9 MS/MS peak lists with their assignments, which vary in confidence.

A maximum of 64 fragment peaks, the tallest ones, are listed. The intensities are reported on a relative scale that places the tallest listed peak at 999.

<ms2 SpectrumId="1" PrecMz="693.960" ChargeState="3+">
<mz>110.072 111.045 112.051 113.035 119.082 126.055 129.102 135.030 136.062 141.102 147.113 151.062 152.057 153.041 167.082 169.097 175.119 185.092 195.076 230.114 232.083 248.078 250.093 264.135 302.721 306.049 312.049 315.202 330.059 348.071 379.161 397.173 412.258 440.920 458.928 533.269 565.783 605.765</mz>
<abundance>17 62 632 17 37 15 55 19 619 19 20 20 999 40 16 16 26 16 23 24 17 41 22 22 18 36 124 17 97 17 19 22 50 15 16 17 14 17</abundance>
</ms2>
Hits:
#1 TQPS[Phospho]TAPAPPSDPSSS[Phospho]PPAK	very low
#2 TQPSTAPAPPS[Phospho]DPSSS[Phospho]PPAK	very low
#3 TQPST[Phospho]APAPPSDPSSS[Phospho]PPAK	very low
#4 TQPSTAPAPPSDPSS[Phospho]S[Phospho]PPAK	very low
Assigned peaks, assuming the first:
- y1-H2O+, 129.102
- y1+, 147.113
- b2+, 230.114
- y3+, 315.202
- y4+, 412.258

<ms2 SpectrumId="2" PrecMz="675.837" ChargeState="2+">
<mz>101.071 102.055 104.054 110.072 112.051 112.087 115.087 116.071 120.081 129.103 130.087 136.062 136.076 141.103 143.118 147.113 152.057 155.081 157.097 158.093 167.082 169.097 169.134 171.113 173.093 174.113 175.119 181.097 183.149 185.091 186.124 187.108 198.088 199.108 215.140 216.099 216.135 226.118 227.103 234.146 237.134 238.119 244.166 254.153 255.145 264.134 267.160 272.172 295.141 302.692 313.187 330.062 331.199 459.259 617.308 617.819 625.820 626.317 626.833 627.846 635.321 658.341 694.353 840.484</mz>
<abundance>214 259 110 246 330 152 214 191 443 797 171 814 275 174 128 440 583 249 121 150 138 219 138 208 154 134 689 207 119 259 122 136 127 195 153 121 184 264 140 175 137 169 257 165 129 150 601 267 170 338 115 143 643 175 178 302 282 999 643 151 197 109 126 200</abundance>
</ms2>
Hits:
#1 KSS[Phospho]QPAVLEPSK	moderate
#2 KS[Phospho]SQPAVLEPSK	very low
Species: Neurospora crassa
Assigned peaks, assuming the first:
- imm(Q), 101.071
- imm(E), 102.055
- y1-H2O+, 129.103
- y1-NH3+, 130.087
- y1+, 147.113
- b2-NH3+, 199.108
- b2+, 216.135
- y2+, 234.146
- y3-H2O+, 313.187
- y3+, 331.199
- y8+, 840.484

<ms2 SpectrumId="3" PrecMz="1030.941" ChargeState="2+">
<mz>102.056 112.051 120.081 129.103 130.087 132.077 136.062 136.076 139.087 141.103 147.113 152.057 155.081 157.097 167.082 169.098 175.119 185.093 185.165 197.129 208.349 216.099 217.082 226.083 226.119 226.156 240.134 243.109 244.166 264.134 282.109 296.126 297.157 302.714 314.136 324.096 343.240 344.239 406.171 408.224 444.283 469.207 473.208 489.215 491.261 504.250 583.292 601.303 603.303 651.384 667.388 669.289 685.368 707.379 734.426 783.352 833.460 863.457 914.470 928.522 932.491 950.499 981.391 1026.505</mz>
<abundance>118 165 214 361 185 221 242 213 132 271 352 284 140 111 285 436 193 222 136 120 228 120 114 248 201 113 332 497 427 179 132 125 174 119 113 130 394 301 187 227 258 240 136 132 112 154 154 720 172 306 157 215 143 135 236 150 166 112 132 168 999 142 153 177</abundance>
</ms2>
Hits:
#1 NQYTFDS[Phospho]VPPT[Phospho]PGPGVPK	moderate
#2 NQYT[Phospho]FDSVPPT[Phospho]PGPGVPK	very low
Species: Neurospora crassa
Assigned peaks, assuming the first:
- imm(F), 120.081
- y1-H2O+, 129.103
- y1-NH3+, 130.087
- imm(Y), 136.076
- y1+, 147.113
- b2-NH3+, 226.083
- y2-H2O+, 226.156
- b2+, 243.109
- y2+, 244.166
- b3+, 406.171
- PGPGV internal, 408.224
- b4-H2O+, 489.215
- y7+, 651.384
- y8-H3PO4+, 734.426
- y10-H3PO4+, 928.522
- y10+, 1026.505

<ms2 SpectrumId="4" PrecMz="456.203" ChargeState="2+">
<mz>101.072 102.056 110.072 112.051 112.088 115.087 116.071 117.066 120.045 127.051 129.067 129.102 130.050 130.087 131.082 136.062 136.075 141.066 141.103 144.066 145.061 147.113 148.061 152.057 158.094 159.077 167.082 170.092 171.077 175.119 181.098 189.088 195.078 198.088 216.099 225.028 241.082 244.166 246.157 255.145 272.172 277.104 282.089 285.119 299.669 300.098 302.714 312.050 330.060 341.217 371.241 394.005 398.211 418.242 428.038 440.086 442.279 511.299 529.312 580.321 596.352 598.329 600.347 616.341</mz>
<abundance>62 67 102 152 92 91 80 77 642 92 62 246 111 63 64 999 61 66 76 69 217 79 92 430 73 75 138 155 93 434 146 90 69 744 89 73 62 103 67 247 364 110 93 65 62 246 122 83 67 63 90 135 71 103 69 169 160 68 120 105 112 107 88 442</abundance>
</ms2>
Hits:
#1 S[Phospho]GASSAVPR	moderate
#2 SGAS[Phospho]SAVPR	very low
Species: Neurospora crassa
Assigned peaks, assuming the first:
- imm(R-NH3), 112.088
- b2-H3PO4+, 127.051
- y1-NH3+, 158.094
- y1+, 175.119
- b3-H3PO4+, 198.088
- GAS internal, 216.099
- b2+, 225.028
- y2-NH3+, 255.145
- y2+, 272.172
- b4-H3PO4+, 285.119
- y6-H2O++, 299.669
- y3+, 371.241
- y4+, 442.279
- y5-H2O+, 511.299
- y5+, 529.312
- y6-H2O+, 598.329
- y6+, 616.341

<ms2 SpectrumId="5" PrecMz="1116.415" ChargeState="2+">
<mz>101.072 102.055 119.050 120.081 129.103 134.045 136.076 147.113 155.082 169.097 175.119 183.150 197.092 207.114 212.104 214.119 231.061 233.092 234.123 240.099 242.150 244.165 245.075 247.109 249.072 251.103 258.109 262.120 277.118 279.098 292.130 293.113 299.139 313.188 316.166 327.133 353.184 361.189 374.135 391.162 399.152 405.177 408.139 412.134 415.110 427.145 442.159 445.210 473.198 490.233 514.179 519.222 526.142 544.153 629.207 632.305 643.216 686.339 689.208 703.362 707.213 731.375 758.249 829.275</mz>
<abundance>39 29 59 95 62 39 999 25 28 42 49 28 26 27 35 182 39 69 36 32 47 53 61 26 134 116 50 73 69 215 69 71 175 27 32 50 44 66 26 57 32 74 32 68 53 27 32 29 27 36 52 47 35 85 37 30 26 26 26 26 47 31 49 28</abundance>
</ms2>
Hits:
#1 VNFEQLADVS[Phospho]DDDEYYDD	high
#2 VNFEQLADVSDDDEY[Phospho]YDD	very low
Elemental formula: C92H127N20O43P; Explained intensity: 71%; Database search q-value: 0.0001; Species: Neurospora crassa
Assigned peaks, assuming the first:
- imm(Q), 101.072
- imm(E), 102.055
- imm(F), 120.081
- y1+, 134.045
- imm(Y), 136.076
- b2-NH3+, 197.092
- b2+, 214.119
- y2-H2O+, 231.061
- NF-CO internal, 234.123
- EQ-H2O internal, 240.099
- QL internal, 242.150
- DE internal, 245.075
- y2+, 249.072
- YD-CO internal, 251.103
- EQ internal, 258.109
- NF internal, 262.120
- FE internal, 277.118
- YD internal, 279.098
- EY internal, 293.113
- YY-CO internal, 299.139
- QLA internal, 313.188
- YY internal, 327.133
- b3+, 361.189
- NFE internal, 391.162
- FEQ internal, 405.177
- DEY internal, 408.139
- y3+, 412.134
- YYD internal, 442.159
- b4-NH3+, 473.198
- b4+, 490.233
- NFEQ internal, 519.222
- b6+, 731.375

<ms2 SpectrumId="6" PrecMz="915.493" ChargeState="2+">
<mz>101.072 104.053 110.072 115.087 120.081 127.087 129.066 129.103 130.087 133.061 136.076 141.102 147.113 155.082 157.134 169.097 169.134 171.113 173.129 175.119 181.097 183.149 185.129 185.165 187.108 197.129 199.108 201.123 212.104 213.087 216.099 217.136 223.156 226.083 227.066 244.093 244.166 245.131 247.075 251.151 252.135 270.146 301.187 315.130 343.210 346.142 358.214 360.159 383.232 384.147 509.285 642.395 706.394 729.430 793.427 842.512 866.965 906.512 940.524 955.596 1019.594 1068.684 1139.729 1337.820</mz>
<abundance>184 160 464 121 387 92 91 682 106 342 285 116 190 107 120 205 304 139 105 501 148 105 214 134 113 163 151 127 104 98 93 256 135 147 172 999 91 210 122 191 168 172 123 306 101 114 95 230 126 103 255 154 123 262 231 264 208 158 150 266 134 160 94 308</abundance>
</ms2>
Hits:
#1 DQANPTALLLSGTM[Oxidation]LLR	high
Elemental formula: C78H136N22O26S; Explained intensity: 40%; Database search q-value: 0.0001; Species: Neurospora crassa
Assigned peaks:
- imm(Q), 101.072
- imm(M), 104.053
- y1+, 175.119
- a2+, 216.099
- b2-H2O+, 226.083
- b2-NH3+, 227.066
- b2+, 244.093
- PTA-H2O internal, 252.135
- PTA internal, 270.146
- b3+, 315.130
- PTAL internal, 383.232
- y6-CH4SO+, 642.395
- y6+, 706.394
- y7-CH4SO+, 729.430
- y7+, 793.427
- y8-CH4SO+, 842.512
- y8+, 906.512
- y9-CH4SO+, 955.596
- y9+, 1019.594
- y10-CH4SO+, 1068.684
- y13-CH4SO+, 1337.820

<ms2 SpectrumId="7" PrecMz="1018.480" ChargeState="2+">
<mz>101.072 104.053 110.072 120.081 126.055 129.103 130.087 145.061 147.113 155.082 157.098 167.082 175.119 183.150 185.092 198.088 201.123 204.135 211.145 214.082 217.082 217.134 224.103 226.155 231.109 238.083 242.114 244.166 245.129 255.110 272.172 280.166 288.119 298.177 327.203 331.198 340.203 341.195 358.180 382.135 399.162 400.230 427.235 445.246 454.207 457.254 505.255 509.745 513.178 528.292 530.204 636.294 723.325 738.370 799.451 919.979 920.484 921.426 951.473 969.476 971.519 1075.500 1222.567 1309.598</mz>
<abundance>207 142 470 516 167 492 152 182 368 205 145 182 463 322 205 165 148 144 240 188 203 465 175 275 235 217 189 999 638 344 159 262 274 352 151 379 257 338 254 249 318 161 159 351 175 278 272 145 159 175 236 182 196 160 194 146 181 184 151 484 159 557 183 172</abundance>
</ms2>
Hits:
#1 FPISPSGITS[Phospho]PTSSQQHGK	moderate
Assigned peaks:
- imm(Q), 101.072
- imm(H), 110.072
- imm(F), 120.081
- y1-H2O+, 129.103
- y1-NH3+, 130.087
- y1+, 147.113
- y2+, 204.135
- a2+, 217.134
- PSG-H2O internal, 224.103
- PSG internal, 242.114
- b2+, 245.129
- PIS-H2O internal, 280.166
- PIS internal, 298.177
- b3-H2O+, 340.203
- y3+, 341.195
- b4-H2O+, 427.235
- b4+, 445.246
- y9-H2O+, 951.473
- y9+, 969.476

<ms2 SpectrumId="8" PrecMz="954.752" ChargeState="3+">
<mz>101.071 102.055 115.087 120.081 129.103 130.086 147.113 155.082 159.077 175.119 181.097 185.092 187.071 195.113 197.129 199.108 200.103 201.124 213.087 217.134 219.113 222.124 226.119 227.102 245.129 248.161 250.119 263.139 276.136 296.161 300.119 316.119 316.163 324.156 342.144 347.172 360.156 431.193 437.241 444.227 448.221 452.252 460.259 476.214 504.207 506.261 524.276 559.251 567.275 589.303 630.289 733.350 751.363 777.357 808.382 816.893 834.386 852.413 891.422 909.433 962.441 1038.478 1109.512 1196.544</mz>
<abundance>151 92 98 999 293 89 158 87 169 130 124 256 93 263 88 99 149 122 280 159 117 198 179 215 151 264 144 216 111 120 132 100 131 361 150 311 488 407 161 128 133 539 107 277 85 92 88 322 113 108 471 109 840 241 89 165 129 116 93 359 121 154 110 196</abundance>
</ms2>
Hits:
#1 DPFAQAFGQST[Phospho]PPELSAEGTPSDGFTK	moderate
#2 DPFAQAFGQS[Phospho]TPPELSAEGTPSDGFTK	very low
Species: Neurospora crassa
Assigned peaks, assuming the first:
- imm(Q), 101.071
- imm(E), 102.055
- imm(F), 120.081
- y1-H2O+, 129.103
- y1-NH3+, 130.086
- y1+, 147.113
- SA internal, 159.077
- TP-H2O internal, 181.097
- a2+, 185.092
- EG internal, 187.071
- PP internal, 195.113
- TP internal, 199.108
- AQ internal, 200.103
- LS internal, 201.124
- b2+, 213.087
- PF-CO internal, 217.134
- FA internal, 219.113
- PE internal, 227.102
- PF internal, 245.129
- y2+, 248.161
- AFG internal, 276.136
- PSD internal, 300.119
- PPE internal, 324.156
- b3-H2O+, 342.144
- FAQ internal, 347.172
- b3+, 360.156
- b4+, 431.193
- PPEL internal, 437.241
- PFAQ internal, 444.227
- y4+, 452.252
- PSDGF internal, 504.207
- PPELS internal, 524.276
- b5+, 559.251
- y5+, 567.275
- b6+, 630.289
- y7-H2O+, 733.350
- y7+, 751.363
- b7+, 777.357
- y16-NH3++, 808.382
- y16++, 816.893
- b8+, 834.386
- y8+, 852.413
- y9-H2O+, 891.422
- y9+, 909.433
- b9+, 962.441
- y10+, 1038.478
- y11+, 1109.512
- y12+, 1196.544

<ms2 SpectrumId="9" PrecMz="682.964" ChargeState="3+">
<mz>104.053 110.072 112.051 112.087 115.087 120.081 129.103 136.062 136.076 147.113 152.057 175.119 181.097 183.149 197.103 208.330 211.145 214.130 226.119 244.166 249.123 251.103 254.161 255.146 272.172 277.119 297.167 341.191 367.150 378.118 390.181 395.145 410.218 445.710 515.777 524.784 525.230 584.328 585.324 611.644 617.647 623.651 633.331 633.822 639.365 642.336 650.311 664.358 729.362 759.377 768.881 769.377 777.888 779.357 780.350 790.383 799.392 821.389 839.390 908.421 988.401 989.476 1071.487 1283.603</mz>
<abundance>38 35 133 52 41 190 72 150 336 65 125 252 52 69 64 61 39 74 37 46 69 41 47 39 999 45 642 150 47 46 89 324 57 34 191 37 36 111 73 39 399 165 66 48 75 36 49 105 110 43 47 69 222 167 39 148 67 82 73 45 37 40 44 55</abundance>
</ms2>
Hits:
#1 GRT[Phospho]PPGASDSYVPSRS[Phospho]PR	high
#2 GRT[Phospho]PPGASDSYVPS[Phospho]RSPR	very low
Elemental formula: C79H129N27O33P2; Explained intensity: 59%; Species: Neurospora crassa
Assigned peaks, assuming the first:
- imm(R-NH3), 112.087
- imm(Y), 136.076
- y1+, 175.119
- b2-NH3+, 197.103
- b2+, 214.130
- PGA internal, 226.119
- SY internal, 251.103
- y2-H2O+, 254.161
- y2-NH3+, 255.146
- y2+, 272.172
- b3-H3PO4+, 297.167
- y3-H3PO4+, 341.191
- a3+, 367.150
- b3-NH3+, 378.118
- y6++, 390.181
- b3+, 395.145
- y9-H3PO4++, 515.777
- PPGASD internal, 525.230
- y5-H3PO4+, 584.328
- precursor-H3PO4+++, 650.311
- y14-H3PO4++, 729.362
- y15-H3PO4++, 777.888
- y6+, 779.357
- b9-H3PO4+, 821.389
- b10-H3PO4+, 908.421
- b11-H3PO4+, 1071.487

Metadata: Biological source: Neurospora crassa. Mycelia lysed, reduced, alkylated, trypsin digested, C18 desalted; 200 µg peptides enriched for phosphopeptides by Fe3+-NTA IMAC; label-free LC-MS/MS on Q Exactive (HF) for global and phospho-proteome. Digestion: trypsin.